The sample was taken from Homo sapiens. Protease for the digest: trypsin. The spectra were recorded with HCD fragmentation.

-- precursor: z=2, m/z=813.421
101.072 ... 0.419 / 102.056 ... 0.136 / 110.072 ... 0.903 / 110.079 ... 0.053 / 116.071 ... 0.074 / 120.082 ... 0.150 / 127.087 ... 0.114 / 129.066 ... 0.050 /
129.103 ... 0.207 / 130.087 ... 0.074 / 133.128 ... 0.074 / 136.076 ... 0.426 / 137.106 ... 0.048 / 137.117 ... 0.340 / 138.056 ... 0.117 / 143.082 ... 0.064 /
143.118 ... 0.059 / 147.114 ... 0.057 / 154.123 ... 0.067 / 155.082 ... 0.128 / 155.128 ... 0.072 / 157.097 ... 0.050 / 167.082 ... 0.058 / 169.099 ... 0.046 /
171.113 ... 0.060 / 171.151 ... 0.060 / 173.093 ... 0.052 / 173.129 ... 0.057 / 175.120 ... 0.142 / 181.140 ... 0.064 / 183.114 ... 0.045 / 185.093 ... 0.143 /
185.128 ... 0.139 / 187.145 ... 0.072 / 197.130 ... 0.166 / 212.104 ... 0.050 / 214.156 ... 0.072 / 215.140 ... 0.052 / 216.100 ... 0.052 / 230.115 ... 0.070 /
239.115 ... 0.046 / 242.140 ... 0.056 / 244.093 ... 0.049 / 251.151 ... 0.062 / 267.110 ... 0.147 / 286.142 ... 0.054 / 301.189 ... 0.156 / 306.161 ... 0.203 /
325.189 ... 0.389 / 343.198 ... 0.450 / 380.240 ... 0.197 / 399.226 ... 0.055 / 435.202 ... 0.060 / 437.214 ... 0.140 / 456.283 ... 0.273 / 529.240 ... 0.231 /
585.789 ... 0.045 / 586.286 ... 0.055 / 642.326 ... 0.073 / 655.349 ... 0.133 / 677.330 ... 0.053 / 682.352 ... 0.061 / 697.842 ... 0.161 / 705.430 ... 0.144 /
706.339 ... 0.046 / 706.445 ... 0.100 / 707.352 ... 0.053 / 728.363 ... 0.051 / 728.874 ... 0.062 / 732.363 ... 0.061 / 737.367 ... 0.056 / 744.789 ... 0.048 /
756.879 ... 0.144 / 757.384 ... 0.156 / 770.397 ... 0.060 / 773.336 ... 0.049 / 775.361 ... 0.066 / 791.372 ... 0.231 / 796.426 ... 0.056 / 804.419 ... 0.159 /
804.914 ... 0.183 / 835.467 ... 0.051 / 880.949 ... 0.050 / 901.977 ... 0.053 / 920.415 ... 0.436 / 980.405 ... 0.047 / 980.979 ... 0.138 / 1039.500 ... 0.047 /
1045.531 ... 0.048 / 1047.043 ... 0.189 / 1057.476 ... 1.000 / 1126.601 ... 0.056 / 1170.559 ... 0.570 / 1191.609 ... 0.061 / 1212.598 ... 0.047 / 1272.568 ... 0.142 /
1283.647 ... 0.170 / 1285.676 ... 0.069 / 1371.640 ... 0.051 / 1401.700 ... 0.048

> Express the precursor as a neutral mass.
The calculation (m/z − 1.00728) × 2 returns 1624.827 Da.

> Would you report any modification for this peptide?
No, nothing to report.

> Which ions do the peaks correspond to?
[(1057.48, "y_8"), (110.07, "imm(H)"), (1170.56, "y_9"), (343.20, "b_3"), (920.42, "y_7"), (101.07, "imm(Q)"), (325.19, "b_3-H2O"), (456.28, "b_4"), (529.24, "y_8^2"), (791.37, "y_6"), (306.16, "y_2"), (804.91, "precursor-NH3^2"), (1283.65, "y_10"), (197.13, "b_2-H2O"), (697.84, "y_11-NH3^2"), (804.42, "precursor-H2O^2"), (757.38, "y_12^2 M+1"), (267.11, "int(HE)"), (756.88, "y_12^2"), (175.12, "y_1"), (102.06, "imm(E)"), (642.33, "y_10^2"), (187.15, "a_2"), (230.12, "int(TQ)"), (251.15, "int(LH)"), (435.20, "y_3"), (586.29, "y_9^2 M+1"), (677.33, "y_5"), (215.14, "b_2"), (216.10, "int(EN-CO)"), (835.47, "b_7"), (212.10, "int(TQ-H2O)"), (244.09, "int(EN)"), (239.12, "int(HE-CO)"), (585.79, "y_9^2")]

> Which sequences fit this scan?
LTQILHENLEEMR
ID confidence: 0.99

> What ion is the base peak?
That's y_8 at m/z 1057.476, in other words the last 8 residues (HENLEEMR), charge 1+.